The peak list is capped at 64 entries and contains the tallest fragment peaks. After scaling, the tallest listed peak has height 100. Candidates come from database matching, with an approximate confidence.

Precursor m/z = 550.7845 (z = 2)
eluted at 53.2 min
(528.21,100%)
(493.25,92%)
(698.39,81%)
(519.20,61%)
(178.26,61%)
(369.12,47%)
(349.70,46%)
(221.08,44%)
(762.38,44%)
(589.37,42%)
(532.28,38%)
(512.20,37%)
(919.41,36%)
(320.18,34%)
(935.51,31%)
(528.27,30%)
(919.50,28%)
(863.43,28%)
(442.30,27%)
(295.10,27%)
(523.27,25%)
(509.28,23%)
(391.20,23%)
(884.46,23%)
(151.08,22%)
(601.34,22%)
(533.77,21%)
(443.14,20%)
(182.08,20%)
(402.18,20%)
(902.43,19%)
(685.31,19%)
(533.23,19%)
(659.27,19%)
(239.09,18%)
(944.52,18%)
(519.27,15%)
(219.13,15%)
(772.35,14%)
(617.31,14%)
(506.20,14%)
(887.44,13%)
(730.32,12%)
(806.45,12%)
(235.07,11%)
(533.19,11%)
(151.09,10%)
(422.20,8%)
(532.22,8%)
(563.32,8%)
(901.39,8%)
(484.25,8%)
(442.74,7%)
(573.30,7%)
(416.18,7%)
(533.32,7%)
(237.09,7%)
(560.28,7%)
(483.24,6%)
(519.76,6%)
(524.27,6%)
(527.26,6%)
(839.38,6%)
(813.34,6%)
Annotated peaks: y1 = 182.08, y4 = 512.20, y5 = 659.27, y6 = 772.35, b4 = 442.30, b5 = 589.37
What it could be:
1. KTVLFTDNY (very likely)
Mods: none
Chemical formula: C51H77N11O16
Precursor mass error: -0.5 ppm
Share of listed intensity explained: 10%
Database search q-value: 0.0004
Protein: Outer kinetochore KNL1 complex subunit KNL1 (KNL1, Q8NG31)
Protein positions: 1179-1187
Precursor neutral mass: 1099.554 Da
Residues whose order the peaks leave open: K1-V3, T6-N8

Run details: organism=Homo sapiens. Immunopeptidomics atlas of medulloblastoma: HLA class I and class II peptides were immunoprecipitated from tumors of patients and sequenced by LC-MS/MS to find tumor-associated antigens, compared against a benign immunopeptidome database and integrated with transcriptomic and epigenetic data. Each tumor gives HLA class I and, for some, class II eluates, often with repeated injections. The sample: material: brain tumor tissue; clinical group: medulloblastoma; extract: HLA class I immunoprecipitation (W6/32). A protease was not used on the sample before the peptides were measured. Acquired on Orbitrap Fusion Lumos with CID.